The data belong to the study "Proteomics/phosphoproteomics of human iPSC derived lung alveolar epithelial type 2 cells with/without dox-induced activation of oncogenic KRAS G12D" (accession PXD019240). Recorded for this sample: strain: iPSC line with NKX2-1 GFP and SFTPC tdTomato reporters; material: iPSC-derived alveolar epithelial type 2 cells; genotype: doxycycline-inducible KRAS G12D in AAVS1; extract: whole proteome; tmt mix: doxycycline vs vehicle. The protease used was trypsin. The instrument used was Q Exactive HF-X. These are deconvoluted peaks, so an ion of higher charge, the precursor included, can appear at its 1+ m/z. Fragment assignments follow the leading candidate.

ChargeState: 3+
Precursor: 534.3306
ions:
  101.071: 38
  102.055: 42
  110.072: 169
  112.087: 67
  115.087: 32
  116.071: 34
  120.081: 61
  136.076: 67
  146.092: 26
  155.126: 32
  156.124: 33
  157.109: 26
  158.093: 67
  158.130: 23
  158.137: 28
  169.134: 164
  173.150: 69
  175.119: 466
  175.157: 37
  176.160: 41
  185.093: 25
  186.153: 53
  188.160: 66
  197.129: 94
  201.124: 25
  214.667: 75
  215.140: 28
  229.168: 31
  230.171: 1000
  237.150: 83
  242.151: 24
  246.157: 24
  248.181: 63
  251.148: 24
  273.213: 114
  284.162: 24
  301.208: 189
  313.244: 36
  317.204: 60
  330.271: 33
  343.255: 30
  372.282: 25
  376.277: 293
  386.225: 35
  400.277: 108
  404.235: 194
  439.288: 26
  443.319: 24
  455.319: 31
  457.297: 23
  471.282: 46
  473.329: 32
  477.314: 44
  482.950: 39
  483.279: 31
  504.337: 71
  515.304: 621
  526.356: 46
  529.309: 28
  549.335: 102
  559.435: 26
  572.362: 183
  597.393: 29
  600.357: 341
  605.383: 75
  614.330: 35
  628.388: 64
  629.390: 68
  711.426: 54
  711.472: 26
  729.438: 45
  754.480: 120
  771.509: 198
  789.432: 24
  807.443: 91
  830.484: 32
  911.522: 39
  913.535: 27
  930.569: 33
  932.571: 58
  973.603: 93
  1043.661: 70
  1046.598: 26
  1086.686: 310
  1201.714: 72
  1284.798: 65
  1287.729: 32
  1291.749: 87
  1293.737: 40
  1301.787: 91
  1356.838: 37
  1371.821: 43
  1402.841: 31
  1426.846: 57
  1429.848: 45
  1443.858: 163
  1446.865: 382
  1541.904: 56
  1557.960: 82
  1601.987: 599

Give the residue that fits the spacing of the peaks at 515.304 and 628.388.
The two peaks differ by 113.084; this matches leucine or isoleucine (L/I), residue mass 113.084.

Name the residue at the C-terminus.
R, arginine.

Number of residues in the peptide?
Peptide length = 11 residues.

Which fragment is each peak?
| m/z | ion |
|---|---|
| 175.12 | y1 |
| 246.16 | y2 |
| 771.51 | y5 |
| 973.60 | y7 |
| 1086.69 | y8 |
| 1201.71 | y9 |
| 301.21 | b1 |
| 400.28 | b2 |
| 515.30 | b3 |
| 628.39 | b4 |
| 729.44 | b5 |
| 830.48 | b6 |
| 1284.80 | b8 |
| 157.11 | y1-H2O |
| 158.09 | y1-NH3 |
| 754.48 | y5-NH3 |
| 711.43 | b5-H2O |
| 273.21 | a1 |
| 372.28 | a2 |
| 526.36 | internal PK(+229.16)A |
| 597.39 | internal PK(+229.16)AA |
| 112.09 | R-NH3 immonium |
| 230.17 | intact tag |

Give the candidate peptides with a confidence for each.
* (+229.16)-AVDITTPK(+229.16)AAR (near certain, 99%)

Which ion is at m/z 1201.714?
You are looking at y9 at m/z 1201.714, which corresponds to the last 9 residues (DITTPKAAR), charge 1+.

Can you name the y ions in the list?
y1, y2, y5, y7, y8 and y9.

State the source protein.
PC4 and SFRS1-interacting protein (PSIP1, O75475), residues 136 to 146.

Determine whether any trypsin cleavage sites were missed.
Yes, 1: after K8.